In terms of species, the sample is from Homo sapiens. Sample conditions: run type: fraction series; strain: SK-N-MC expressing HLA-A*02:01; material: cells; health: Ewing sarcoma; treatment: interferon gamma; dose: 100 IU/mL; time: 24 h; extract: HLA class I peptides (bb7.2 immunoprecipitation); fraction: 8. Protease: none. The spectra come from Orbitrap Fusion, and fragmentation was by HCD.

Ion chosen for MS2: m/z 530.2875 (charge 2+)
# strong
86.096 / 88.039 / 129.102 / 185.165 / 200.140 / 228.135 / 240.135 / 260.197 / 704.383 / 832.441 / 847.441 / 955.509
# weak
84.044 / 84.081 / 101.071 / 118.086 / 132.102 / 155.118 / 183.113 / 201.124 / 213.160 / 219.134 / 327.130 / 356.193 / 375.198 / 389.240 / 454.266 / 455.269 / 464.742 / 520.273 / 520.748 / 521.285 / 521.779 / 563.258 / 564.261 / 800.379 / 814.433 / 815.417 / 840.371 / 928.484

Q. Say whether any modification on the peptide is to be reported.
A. No, none.

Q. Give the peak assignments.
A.
  86.10 immonium L/I
  200.14 a2
  832.44 y7
  88.04 immonium D
  228.14 b2
  704.38 y6
  260.20 y2
  183.11 internal-TV-H2O
  815.42 y7-NH3
  84.08 immonium K-NH3
  101.07 immonium Q
  84.04 immonium E-H2O
  132.10 y1
  521.78 precursor-NH3++
  389.24 y3
  521.29 precursor-H2O++
  800.38 b7
  464.74 b8++
  356.19 b3
  814.43 y7-H2O
  201.12 internal-TV

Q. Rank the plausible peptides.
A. NLQDTVEKI
ID confidence: very high, 99%

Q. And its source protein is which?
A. Protein mono-ADP-ribosyltransferase PARP4 (PARP4, Q9UKK3), residues 764 to 772.

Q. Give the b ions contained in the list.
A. b2, b3, b7 and b8.

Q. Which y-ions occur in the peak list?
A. y1, y2, y3, y6 and y7.